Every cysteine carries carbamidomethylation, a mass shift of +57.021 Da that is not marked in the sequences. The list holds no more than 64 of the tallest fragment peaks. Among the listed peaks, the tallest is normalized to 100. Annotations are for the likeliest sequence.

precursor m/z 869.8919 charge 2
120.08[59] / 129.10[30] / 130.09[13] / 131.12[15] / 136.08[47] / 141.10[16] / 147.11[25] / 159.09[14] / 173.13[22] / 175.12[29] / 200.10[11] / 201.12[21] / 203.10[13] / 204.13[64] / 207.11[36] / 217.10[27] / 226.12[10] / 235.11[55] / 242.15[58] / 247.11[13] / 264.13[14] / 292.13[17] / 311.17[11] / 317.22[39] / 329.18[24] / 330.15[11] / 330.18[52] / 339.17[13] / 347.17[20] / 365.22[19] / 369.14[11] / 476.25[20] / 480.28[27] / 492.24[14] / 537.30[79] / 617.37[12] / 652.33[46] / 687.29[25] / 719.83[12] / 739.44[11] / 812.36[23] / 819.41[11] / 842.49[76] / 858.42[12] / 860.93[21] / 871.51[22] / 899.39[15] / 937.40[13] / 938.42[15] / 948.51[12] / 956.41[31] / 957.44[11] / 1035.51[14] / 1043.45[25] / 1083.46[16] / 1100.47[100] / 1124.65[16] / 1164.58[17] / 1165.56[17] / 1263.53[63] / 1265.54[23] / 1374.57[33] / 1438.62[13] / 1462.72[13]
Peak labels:
120.08	imm(F)
129.10	y1-18
130.09	y1-17
136.08	imm(Y)
147.11	y1
173.13	int(SI-28)
201.12	int(SI)
204.13	y2
207.11	a2
217.10	b2-18
235.11	b2
242.15	int(IQ)
264.13	int(QY-28)
292.13	int(QY)
311.17	int(SIQ-18)
317.22	y3
329.18	int(SIQ)
330.18	b3-18
476.25	b4
480.28	y4
537.30	y5
652.33	y6
687.29	y13-18^2
812.36	y7
899.39	y8
956.41	y9
1043.45	y10
1100.47	y11
1263.53	y12
1374.57	y13-17
Proposed sequence: FSIQYGSGSCN[+0.9840]GYLGK
Probability: 99%
Molecular formula: C76H111N19O26S
Calculated mass: 1737.7668 Da
Bond coverage: 13 of 15
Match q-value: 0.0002
Observed mass: 1737.769 Da
Residues the ladder does not order: F1-S2, I3-Q4

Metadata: Digested with trypsin. The experiment used HCD for fragmentation.